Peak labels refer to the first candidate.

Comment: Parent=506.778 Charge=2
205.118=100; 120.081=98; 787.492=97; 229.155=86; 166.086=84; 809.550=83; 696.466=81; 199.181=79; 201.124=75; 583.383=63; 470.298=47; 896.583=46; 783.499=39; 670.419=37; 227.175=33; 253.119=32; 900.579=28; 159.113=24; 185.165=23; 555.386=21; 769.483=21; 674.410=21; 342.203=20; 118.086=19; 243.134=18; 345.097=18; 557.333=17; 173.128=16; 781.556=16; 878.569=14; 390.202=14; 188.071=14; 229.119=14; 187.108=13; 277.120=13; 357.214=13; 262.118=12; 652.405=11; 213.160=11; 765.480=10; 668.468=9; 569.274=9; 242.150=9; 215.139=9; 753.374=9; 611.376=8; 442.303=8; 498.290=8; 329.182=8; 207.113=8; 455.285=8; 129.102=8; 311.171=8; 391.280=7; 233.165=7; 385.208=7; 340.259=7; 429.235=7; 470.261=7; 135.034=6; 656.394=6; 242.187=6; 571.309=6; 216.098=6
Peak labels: 262.12 y2 | 213.16 b2 | 569.27 y5-NH3 | 185.17 a2
Interpretation: IVVDPLNGW
Reliability: 85%
Matched intensity: 3%; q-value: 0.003; Neutral mass: 1011.541 Da
Another precursor seems to contribute: ILLKDILSV (2+, m/z 507.33): 118.09 y1 | 205.12 y2 | 227.18 b2 | 340.26 b3 | 583.38 b5 | 674.41 y6 | 696.47 b6 | 787.49 y7 | 809.55 b7 | 896.58 b8 | 900.58 y8

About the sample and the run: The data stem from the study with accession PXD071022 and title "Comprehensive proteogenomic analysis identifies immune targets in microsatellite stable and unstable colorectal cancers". Species: Homo sapiens. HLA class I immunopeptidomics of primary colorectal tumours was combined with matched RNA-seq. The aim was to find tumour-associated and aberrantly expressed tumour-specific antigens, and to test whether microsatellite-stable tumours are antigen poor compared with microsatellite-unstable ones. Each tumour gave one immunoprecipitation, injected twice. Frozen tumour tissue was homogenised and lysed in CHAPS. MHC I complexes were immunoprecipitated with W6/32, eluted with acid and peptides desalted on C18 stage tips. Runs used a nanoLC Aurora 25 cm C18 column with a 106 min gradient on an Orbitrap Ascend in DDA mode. The sample: material: primary tumor tissue (large intestine); clinical group: colorectal adenocarcinoma; extract: HLA class I peptides (W6/32 immunoprecipitation). The analysis was done without digesting the sample with a protease. Instrument used: Orbitrap Ascend.